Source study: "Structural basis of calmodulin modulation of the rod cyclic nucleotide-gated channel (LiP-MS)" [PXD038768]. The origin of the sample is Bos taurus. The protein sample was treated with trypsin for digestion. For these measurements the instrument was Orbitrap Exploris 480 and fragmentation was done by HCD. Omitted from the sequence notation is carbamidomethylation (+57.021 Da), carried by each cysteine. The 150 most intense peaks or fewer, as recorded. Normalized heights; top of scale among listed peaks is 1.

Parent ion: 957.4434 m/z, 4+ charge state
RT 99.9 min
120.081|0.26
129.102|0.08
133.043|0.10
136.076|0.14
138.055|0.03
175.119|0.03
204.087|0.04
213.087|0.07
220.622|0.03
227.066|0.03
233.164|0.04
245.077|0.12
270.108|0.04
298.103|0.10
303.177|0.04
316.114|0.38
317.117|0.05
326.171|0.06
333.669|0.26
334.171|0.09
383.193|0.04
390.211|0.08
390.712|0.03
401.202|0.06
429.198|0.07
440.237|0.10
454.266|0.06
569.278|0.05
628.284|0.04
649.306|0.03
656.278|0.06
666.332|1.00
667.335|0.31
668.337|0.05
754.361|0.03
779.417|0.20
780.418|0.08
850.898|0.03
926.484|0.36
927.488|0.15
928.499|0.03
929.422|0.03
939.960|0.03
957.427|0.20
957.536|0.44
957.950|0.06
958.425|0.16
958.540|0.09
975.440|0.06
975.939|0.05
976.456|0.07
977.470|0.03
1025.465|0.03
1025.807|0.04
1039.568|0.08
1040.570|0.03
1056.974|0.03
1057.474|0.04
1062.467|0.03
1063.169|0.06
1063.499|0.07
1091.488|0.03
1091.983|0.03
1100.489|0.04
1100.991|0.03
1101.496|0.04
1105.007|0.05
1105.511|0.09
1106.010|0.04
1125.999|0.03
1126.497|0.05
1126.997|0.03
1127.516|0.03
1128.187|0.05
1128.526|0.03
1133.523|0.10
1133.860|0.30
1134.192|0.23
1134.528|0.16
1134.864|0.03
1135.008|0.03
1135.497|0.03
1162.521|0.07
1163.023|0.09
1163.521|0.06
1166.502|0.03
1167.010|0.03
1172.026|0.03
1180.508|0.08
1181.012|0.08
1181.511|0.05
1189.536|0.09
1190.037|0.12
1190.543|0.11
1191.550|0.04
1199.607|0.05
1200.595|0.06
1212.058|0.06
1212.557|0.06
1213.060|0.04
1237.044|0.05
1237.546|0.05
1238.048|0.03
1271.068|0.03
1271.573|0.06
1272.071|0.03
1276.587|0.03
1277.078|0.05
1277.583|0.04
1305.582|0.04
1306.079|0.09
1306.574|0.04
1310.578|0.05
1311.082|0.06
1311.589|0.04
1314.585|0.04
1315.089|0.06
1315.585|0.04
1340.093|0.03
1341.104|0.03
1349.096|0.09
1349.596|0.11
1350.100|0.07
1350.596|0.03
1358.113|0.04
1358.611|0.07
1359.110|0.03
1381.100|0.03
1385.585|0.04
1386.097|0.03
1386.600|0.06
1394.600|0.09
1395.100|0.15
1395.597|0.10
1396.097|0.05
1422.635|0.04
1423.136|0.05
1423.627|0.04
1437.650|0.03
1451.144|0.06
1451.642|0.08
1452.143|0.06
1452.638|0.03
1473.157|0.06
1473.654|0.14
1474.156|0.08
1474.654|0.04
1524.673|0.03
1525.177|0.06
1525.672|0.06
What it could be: {"EDALPDLKTEYEVDSEDRSGQYSCIFLPEHAGR": 0.99}
Chemical formula: C164H248N44O60S
Calculated monoisotopic mass: 3825.7428 Da
Bond coverage: 22 of 32
Source protein: Basigin (BSG, A0AAA9SSZ2)
Position in protein: 113-145
Taxon: Bos taurus
Observed mass: 3825.744 Da
Marked peaks: imm. F at 120.081; imm. C(cam) at 133.043; imm. Y at 136.076; y1 at 175.119; internal PD at 213.087; y4++ at 220.622; b2-H2O at 227.066; b2 at 245.077; b3-H2O at 298.103; y3 at 303.177; b3 at 316.114; b3 M+1 at 317.117; internal LPD at 326.171; y6++ at 333.669; y6++ M+1 at 334.171; y7++ at 390.211; y7++ M+1 at 390.712; a4 at 401.202; b4 at 429.198; y4 at 440.237; internal PDLK at 454.266; y5 at 569.278; y6-NH3 at 649.306; y6 at 666.332; y6 M+1 at 667.335; y6 M+2 at 668.337; b7 at 754.361; y7 at 779.417; y7 M+1 at 780.418; y8 at 926.484; y8 M+1 at 927.488; y8 M+2 at 928.499; y9 at 1039.568; y9 M+1 at 1040.570; y19++ at 1105.007; y19++ M+1 at 1105.511; y19++ M+2 at 1106.010; y29+++ at 1133.523; y29+++ M+1 at 1133.860; y29+++ M+2 at 1134.192; y29+++ M+3 at 1134.528; y20++ at 1162.521; y20++ M+1 at 1163.023; y20++ M+2 at 1163.521; b21++ at 1189.536; b21++ M+1 at 1190.037; b21++ M+2 at 1190.543; y10 at 1199.607; y21++ at 1212.058; y21++ M+1 at 1212.557; y21++ M+2 at 1213.060; b22++ at 1271.068; b22++ M+1 at 1271.573; b22++ M+2 at 1272.071; y22++ at 1276.587; y22++ M+1 at 1277.078; y22++ M+2 at 1277.583; b23-H2O++ at 1305.582; b23-NH3++ at 1306.079; b23-NH3++ M+1 at 1306.574; b23++ at 1314.585; b23++ M+1 at 1315.089; b23++ M+2 at 1315.585; y23-H2O++ at 1349.096; y23-H2O++ M+1 at 1349.596; y23-H2O++ M+2 at 1350.100; y23-H2O++ M+3 at 1350.596; y23++ at 1358.113; y23++ M+1 at 1358.611; y23++ M+2 at 1359.110; b24-H2O++ at 1385.585; b24-H2O++ M+1 at 1386.097; b24-H2O++ M+2 at 1386.600; b24++ at 1394.600; b24++ M+1 at 1395.100; b24++ M+2 at 1395.597; b24++ M+3 at 1396.097; y24++ at 1422.635; y24++ M+1 at 1423.136; y24++ M+2 at 1423.627; b25++ at 1451.144; b25++ M+1 at 1451.642; b25++ M+2 at 1452.143; b25++ M+3 at 1452.638; y25++ at 1473.157; y25++ M+1 at 1473.654; y25++ M+2 at 1474.156; y25++ M+3 at 1474.654; b26++ at 1524.673; b26++ M+1 at 1525.177; b26++ M+2 at 1525.672